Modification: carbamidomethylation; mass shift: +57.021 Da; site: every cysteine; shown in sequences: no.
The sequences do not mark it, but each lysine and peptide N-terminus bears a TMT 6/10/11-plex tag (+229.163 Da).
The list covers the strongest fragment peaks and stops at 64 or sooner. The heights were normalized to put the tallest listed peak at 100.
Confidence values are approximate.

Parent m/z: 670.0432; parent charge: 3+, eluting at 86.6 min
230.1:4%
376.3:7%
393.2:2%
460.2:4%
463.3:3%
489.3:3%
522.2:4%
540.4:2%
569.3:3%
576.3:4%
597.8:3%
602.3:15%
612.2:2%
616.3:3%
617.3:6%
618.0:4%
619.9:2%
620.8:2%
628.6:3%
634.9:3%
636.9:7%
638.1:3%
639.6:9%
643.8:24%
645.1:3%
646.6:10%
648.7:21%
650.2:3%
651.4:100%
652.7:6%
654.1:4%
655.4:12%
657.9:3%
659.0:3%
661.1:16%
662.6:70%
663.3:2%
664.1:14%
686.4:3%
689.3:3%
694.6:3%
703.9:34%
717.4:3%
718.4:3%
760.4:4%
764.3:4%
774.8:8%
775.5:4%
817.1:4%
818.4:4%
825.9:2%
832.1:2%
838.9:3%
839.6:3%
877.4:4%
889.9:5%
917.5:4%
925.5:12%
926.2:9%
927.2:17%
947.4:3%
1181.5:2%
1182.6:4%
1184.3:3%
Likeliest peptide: TELLSCSRDDLLK
Confidence in the match: 99%
Also possible: -
Modified residues: only the fixed ones
Calculated mass: 2007.1076 Da
Matched intensity: 19%
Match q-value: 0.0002
Protein's organism: Mus musculus
Measured neutral mass: 2007.108 Da
Order not shown by the fragments: S5-D9
Interpreted peaks:
703.9 → b10^2
602.3 → y3
664.1 → parent-H2O^3
646.6 → b9^2
376.3 → y1
817.1 → b12^2
760.4 → b11^2
460.2 → b2
717.4 → y4
839.6 → y12^2
686.4 → b4
489.3 → y2

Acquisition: This sample is of Mus musculus origin. Cleavage enzyme: trypsin. Fragmentation used: CID. Low-resolution MS/MS; allow 0.5 m/z on fragment masses.